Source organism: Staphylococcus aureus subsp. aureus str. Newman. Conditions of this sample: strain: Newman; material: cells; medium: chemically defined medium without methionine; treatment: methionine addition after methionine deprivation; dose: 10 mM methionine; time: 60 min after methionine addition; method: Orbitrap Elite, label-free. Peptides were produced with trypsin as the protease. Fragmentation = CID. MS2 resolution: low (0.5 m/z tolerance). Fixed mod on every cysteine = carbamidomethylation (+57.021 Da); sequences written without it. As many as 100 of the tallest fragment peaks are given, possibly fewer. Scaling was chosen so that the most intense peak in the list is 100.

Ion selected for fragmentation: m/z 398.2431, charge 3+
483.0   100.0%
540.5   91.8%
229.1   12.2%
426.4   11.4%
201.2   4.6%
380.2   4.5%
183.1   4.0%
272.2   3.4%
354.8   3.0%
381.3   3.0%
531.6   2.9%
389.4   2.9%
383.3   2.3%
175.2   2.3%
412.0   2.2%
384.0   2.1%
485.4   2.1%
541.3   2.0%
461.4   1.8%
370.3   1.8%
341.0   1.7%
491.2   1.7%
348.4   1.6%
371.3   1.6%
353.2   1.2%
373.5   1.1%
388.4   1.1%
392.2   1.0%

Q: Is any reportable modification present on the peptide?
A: No.

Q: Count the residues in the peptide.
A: Residue count: 10.

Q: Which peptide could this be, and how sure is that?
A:
#1 IDIRPLNVPR (very high)

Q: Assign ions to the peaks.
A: y1 175.2, a2 201.2, b2 229.1, y2 272.2, b6^2+ 354.8, b7^2+ 412.0, y7^2+ 426.4, y8^2+ 483.0, y4 485.4, y9^2+ 540.5